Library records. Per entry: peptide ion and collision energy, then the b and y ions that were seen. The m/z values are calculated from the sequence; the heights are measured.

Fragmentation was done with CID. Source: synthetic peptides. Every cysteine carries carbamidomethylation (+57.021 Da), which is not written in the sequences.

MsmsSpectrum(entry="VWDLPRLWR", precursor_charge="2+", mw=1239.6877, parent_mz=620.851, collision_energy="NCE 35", ions=[
    (175.119, 9, "y1"),
    (286.155, 38, "b2"),
    (315.695, 4, "y4^2+"),
    (361.198, 16, "y2"),
    (364.222, 55, "y5^2+"),
    (384.214, 2, "b6^2+"),
    (401.182, 91, "b3"),
    (420.764, 999, "y6^2+"),
    (474.282, 31, "y3"),
    (478.277, 61, "y7^2+"),
    (514.266, 10, "b4"),
    (533.795, 10, "b8^2+"),
    (571.317, 42, "y8^2+"),
    (630.383, 3, "y4"),
    (727.436, 35, "y5"),
    (767.420, 17, "b6"),
    (840.520, 5, "y6"),
    (880.504, 17, "b7"),
    (955.547, 17, "y7"),
    (1066.583, 91, "b8"),
    (1141.626, 2, "y8")
])

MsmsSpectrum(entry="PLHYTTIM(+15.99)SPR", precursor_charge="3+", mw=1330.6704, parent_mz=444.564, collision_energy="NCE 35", ions=[
    (175.119, 18, "y1"),
    (180.106, 13, "y3^2+"),
    (211.144, 9, "b2"),
    (253.623, 82, "y4^2+"),
    (256.137, 10, "b4^2+"),
    (272.172, 48, "y2"),
    (306.661, 128, "b5^2+"),
    (310.165, 171, "y5^2+"),
    (348.203, 185, "b3"),
    (357.184, 95, "b6^2+"),
    (359.204, 299, "y3"),
    (360.689, 79, "y6^2+"),
    (411.213, 65, "y7^2+"),
    (413.727, 290, "b7^2+"),
    (487.244, 121, "b8^2+"),
    (492.745, 26, "y8^2+"),
    (506.239, 999, "y4"),
    (511.266, 32, "b4"),
    (530.760, 9, "b9^2+"),
    (561.274, 38, "y9^2+"),
    (579.287, 5, "b10^2+"),
    (612.314, 63, "b5"),
    (617.816, 19, "y10^2+"),
    (619.323, 110, "y5"),
    (713.362, 225, "b6"),
    (720.371, 96, "y6"),
    (821.419, 8, "y7"),
    (826.446, 45, "b7"),
    (973.481, 3, "b8"),
    (984.482, 1, "y8")
])

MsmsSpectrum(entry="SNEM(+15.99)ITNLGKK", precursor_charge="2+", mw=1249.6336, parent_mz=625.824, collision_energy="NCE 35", ions=[
    (202.082, 131, "b2"),
    (275.208, 55, "y2"),
    (280.182, 13, "y5^2+"),
    (331.125, 175, "b3"),
    (332.229, 228, "y3"),
    (387.248, 13, "y7^2+"),
    (445.313, 183, "y4"),
    (460.765, 230, "y8^2+"),
    (478.160, 196, "b4"),
    (525.287, 592, "y9^2+"),
    (559.356, 341, "y5"),
    (582.308, 243, "y10^2+"),
    (591.244, 180, "b5"),
    (660.404, 999, "y6"),
    (692.292, 54, "b6"),
    (773.488, 626, "y7"),
    (806.335, 44, "b7"),
    (919.419, 171, "b8"),
    (920.523, 474, "y8"),
    (976.440, 40, "b9"),
    (1049.566, 202, "y9"),
    (1104.535, 85, "b10"),
    (1163.609, 5, "y10")
])

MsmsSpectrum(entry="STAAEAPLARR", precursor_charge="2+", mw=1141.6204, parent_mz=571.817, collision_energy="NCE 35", ions=[
    (175.119, 169, "y1"),
    (189.087, 24, "b2"),
    (260.124, 66, "b3"),
    (306.701, 157, "y5^2+"),
    (331.161, 102, "b4"),
    (331.220, 102, "y2"),
    (342.219, 999, "y6^2+"),
    (402.257, 57, "y3"),
    (406.741, 56, "y7^2+"),
    (442.259, 203, "y8^2+"),
    (460.204, 90, "b5"),
    (477.778, 197, "y9^2+"),
    (484.762, 10, "b10^2+"),
    (515.341, 54, "y4"),
    (528.301, 102, "y10^2+"),
    (531.241, 46, "b6"),
    (612.394, 348, "y5"),
    (628.294, 5, "b7"),
    (683.431, 229, "y6"),
    (741.378, 12, "b8"),
    (812.415, 78, "b9"),
    (812.474, 78, "y7"),
    (883.511, 31, "y8"),
    (954.548, 23, "y9"),
    (968.516, 276, "b10")
])

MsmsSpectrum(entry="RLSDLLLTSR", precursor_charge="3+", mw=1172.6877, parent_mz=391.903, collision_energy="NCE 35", ions=[
    (175.119, 28, "y1"),
    (179.116, 1, "b3^2+"),
    (182.103, 16, "y3^2+"),
    (236.629, 5, "b4^2+"),
    (238.645, 505, "y4^2+"),
    (262.151, 140, "y2"),
    (270.192, 5, "b2"),
    (293.171, 53, "b5^2+"),
    (295.187, 191, "y5^2+"),
    (349.713, 951, "b6^2+"),
    (351.729, 15, "y6^2+"),
    (357.224, 11, "b3"),
    (363.199, 758, "y3"),
    (406.255, 999, "b7^2+"),
    (409.243, 5, "y7^2+"),
    (452.759, 5, "y8^2+"),
    (456.779, 198, "b8^2+"),
    (472.251, 91, "b4"),
    (476.283, 942, "y4"),
    (500.295, 10, "b9^2+"),
    (509.301, 11, "y9^2+"),
    (585.336, 726, "b5"),
    (589.367, 61, "y5"),
    (698.420, 559, "b6"),
    (702.451, 3, "y6"),
    (811.504, 11, "b7"),
    (912.551, 1, "b8")
])

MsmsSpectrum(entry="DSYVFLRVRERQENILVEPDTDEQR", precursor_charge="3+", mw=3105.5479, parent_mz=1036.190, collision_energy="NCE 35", ions=[
    (303.178, 84, "y2"),
    (366.130, 11, "b3"),
    (430.691, 2, "y7^2+"),
    (432.220, 320, "y3"),
    (441.229, 2, "b7^2+"),
    (465.198, 4, "b4"),
    (490.764, 3, "b8^2+"),
    (547.247, 21, "y4"),
    (601.288, 4, "y10^2+"),
    (612.266, 17, "b5"),
    (633.336, 16, "b10^2+"),
    (648.295, 671, "y5"),
    (657.830, 11, "y11^2+"),
    (711.386, 45, "b11^2+"),
    (714.852, 13, "y12^2+"),
    (725.350, 3, "b6"),
    (763.322, 15, "y6"),
    (775.415, 134, "b12^2+"),
    (839.937, 102, "b13^2+"),
    (843.402, 44, "y14^2+"),
    (860.374, 498, "y7"),
    (881.452, 74, "b7"),
    (896.958, 68, "b14^2+"),
    (921.453, 251, "y15^2+"),
    (953.500, 44, "b15^2+"),
    (980.520, 107, "b8"),
    (985.974, 242, "y16^2+"),
    (989.417, 127, "y8"),
    (1059.576, 83, "b17^2+"),
    (1064.025, 4, "y17^2+"),
    (1088.485, 62, "y9"),
    (1113.559, 27, "y18^2+"),
    (1124.098, 690, "b18^2+"),
    (1136.621, 214, "b9"),
    (1172.624, 204, "b19^2+"),
    (1191.610, 5, "y19^2+"),
    (1201.570, 47, "y10"),
    (1230.138, 999, "b20^2+"),
    (1248.152, 10, "y20^2+"),
    (1265.664, 52, "b10"),
    (1280.661, 130, "b21^2+"),
    (1314.654, 55, "y11"),
    (1321.686, 51, "y21^2+"),
    (1338.175, 708, "b22^2+"),
    (1371.220, 8, "y22^2+"),
    (1402.696, 80, "b23^2+"),
    (1421.765, 2, "b11"),
    (1428.697, 101, "y12"),
    (1466.725, 102, "b24^2+"),
    (1549.823, 6, "b12"),
    (1557.739, 27, "y13"),
    (1678.866, 2, "b13"),
    (1685.798, 26, "y14"),
    (1792.909, 2, "b14"),
    (1841.899, 4, "y15")
])

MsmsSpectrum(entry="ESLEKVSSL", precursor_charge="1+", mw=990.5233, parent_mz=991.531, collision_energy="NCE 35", ions=[
    (306.166, 2, "y3"),
    (330.166, 17, "b3"),
    (405.234, 16, "y4"),
    (459.209, 129, "b4"),
    (533.329, 155, "y5"),
    (587.304, 152, "b5"),
    (662.372, 73, "y6"),
    (686.372, 999, "b6"),
    (773.404, 385, "b7"),
    (775.456, 50, "y7"),
    (860.436, 385, "b8"),
    (862.488, 75, "y8")
])

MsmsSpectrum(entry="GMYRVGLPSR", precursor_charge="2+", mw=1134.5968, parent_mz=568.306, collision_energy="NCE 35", ions=[
    (175.119, 156, "y1"),
    (189.069, 24, "b2"),
    (262.151, 38, "y2"),
    (265.158, 5, "y5^2+"),
    (304.155, 44, "b5^2+"),
    (352.133, 39, "b3"),
    (359.204, 453, "y3"),
    (389.207, 12, "b7^2+"),
    (392.743, 50, "y7^2+"),
    (472.288, 108, "y4"),
    (474.275, 118, "y8^2+"),
    (481.250, 42, "b9^2+"),
    (508.234, 313, "b4"),
    (529.309, 694, "y5"),
    (539.795, 122, "y9^2+"),
    (607.302, 84, "b5"),
    (628.378, 718, "y6"),
    (664.324, 78, "b6"),
    (777.408, 999, "b7"),
    (784.479, 13, "y7"),
    (874.460, 28, "b8"),
    (947.542, 4, "y8"),
    (961.492, 463, "b9")
])

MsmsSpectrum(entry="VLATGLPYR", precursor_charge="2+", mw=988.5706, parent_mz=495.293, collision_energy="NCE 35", ions=[
    (175.119, 13, "y1"),
    (213.160, 422, "b2"),
    (284.197, 150, "b3"),
    (303.174, 2, "y5^2+"),
    (338.182, 13, "y2"),
    (353.698, 8, "y6^2+"),
    (385.245, 193, "b4"),
    (389.216, 88, "y7^2+"),
    (435.235, 486, "y3"),
    (442.266, 96, "b5"),
    (445.758, 30, "y8^2+"),
    (548.319, 171, "y4"),
    (555.350, 247, "b6"),
    (605.341, 466, "y5"),
    (652.403, 5, "b7"),
    (706.388, 378, "y6"),
    (777.425, 999, "y7"),
    (815.466, 8, "b8"),
    (890.509, 23, "y8")
])

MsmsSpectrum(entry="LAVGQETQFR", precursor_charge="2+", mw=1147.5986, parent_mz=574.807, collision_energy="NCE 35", ions=[
    (175.119, 20, "y1"),
    (185.128, 82, "b2"),
    (284.197, 69, "b3"),
    (322.187, 162, "y2"),
    (341.218, 35, "b4"),
    (404.701, 41, "y6^2+"),
    (433.212, 22, "y7^2+"),
    (450.246, 96, "y3"),
    (469.277, 56, "b5"),
    (482.746, 999, "y8^2+"),
    (518.265, 84, "y9^2+"),
    (551.294, 204, "y4"),
    (598.320, 59, "b6"),
    (680.336, 235, "y5"),
    (699.367, 36, "b7"),
    (808.395, 153, "y6"),
    (827.426, 95, "b8"),
    (865.416, 638, "y7"),
    (964.485, 221, "y8"),
    (974.494, 52, "b9"),
    (1035.522, 12, "y9")
])